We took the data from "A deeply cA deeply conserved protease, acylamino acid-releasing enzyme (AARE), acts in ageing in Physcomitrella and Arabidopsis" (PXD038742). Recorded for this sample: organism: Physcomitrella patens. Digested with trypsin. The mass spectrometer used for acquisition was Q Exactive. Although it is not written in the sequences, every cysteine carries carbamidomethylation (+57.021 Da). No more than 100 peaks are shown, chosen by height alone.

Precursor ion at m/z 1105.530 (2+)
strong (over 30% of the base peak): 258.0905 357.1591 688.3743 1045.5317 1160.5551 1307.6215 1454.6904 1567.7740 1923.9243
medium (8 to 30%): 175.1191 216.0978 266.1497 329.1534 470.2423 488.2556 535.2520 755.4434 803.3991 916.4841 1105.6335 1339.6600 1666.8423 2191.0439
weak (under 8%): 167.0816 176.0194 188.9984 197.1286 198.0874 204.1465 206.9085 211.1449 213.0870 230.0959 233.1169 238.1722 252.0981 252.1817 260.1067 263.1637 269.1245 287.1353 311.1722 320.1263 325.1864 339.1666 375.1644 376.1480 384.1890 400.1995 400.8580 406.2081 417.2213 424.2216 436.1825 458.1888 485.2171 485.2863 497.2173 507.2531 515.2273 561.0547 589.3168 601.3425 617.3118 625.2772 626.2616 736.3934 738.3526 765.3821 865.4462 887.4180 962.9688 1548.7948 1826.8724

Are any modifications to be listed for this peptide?
No, none to report.

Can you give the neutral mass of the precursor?
Evaluating 2 × (m/z − 1.00728) gives 2209.045 Da.

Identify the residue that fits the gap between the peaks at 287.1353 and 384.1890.
The gap amounts to 97.0537; the matching residue is proline (P) at residue mass 97.0528.

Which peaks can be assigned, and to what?
175.1191	y1
417.2213	y3
488.2556	y4
601.3425	y5
688.3743	y6
803.3991	y7
916.4841	y8
1045.5317	y9
1160.5551	y10
1307.6215	y11
1454.6904	y12
1567.7740	y13
1666.8423	y14
1826.8724	y15
1923.9243	y16
216.0978	b2
287.1353	b3
384.1890	b4
198.0874	b2-H2O
269.1245	b3-H2O
625.2772	b6-H2O
626.2616	b6-NH3
230.0959	int PC-CO
258.0905	int PC
260.1067	int CV
357.1591	int PCV
470.2423	int PCVL
617.3118	int PCVLF

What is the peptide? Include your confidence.
  QSAPCVLFFDELDSIANQR: 0.99

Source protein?
Cell division cycle protein 48 (LOC112279895, A0A7I4DGZ7, Physcomitrium patens), residues 592 to 610; it is shared, with other genes numbering 3.

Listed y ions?
y1, y3, y4, y5, y6, y7, y8, y9, y10, y11, y12, y13, y14, y15 and y16.

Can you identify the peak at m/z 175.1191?
m/z 175.1191 is labelled y1, which refers to the last residue (R), charge 1+.

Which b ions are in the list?
b2, b3 and b4.